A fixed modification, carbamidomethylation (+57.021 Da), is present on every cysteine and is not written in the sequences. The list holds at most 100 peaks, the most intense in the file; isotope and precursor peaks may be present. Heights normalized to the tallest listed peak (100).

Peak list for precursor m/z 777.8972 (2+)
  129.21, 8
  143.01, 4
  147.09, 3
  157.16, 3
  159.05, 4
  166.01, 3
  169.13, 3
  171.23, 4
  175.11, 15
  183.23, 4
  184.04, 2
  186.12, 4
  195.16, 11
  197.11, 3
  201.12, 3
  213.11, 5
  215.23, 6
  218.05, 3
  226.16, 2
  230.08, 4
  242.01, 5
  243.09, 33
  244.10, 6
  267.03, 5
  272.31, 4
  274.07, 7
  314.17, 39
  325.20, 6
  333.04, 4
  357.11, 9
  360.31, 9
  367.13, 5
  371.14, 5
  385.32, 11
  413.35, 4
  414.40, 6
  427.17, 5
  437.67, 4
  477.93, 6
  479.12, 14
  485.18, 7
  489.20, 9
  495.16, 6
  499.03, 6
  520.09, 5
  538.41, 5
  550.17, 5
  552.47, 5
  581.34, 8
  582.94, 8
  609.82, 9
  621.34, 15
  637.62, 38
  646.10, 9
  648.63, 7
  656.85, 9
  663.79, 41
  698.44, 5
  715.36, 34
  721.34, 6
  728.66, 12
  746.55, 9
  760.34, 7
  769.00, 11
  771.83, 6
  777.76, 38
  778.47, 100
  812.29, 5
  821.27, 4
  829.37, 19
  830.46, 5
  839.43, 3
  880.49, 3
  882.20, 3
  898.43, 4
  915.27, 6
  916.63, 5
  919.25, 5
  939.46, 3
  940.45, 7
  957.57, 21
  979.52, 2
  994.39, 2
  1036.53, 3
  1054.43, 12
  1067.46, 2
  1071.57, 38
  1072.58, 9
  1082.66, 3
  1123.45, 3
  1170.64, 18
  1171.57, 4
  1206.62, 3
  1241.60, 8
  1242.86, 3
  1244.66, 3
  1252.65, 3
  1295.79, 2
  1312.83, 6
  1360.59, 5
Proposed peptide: IEAAVNQNPEEGKR [almost certain, 99%]
Mods: none | Calculated mass: 1553.7798 Da | Backbone bonds with an ion: 12 of 13 | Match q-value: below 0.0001 | From protein: Trehalose-6-phosphate synthase (otsA, A0R4M9) | Protein positions: 439-452 | Observed mass: 1553.780 Da
Matched peaks: 157.16 = y1-H2O | 175.11 = y1 | 215.23 = a2 | 226.16 = b2-NH3 | 243.09 = b2 | 314.17 = b3 | 360.31 = y3 | 367.13 = b4-H2O | 385.32 = b4 | 479.12 = y8++ | 489.20 = y4 | 581.34 = b6-NH3 | 621.34 = y11++ | 656.85 = y12++ | 715.36 = y6 | 721.34 = y13++ | 769.00 = precursor-H2O++ | 829.37 = y7 | 830.46 = y7 M+1 | 939.46 = y8-H2O | 940.45 = y8-NH3 | 957.57 = y8 | 1071.57 = y9 | 1072.58 = y9 M+1 | 1170.64 = y10 | 1171.57 = y10 M+1 | 1241.60 = y11 | 1252.65 = b12 | 1295.79 = y12-NH3 | 1312.83 = y12

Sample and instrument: Sample: Mycolicibacterium smegmatis. Experimental condition: material: whole cells; medium: Middlebrook 7H9; time: mid-exponential phase (OD600 0.8); genotype: nagA deletion mutant. The proteins underwent trypsin digestion. Run on Orbitrap Fusion. Fragments were measured at unit resolution, so match them within 0.5 m/z.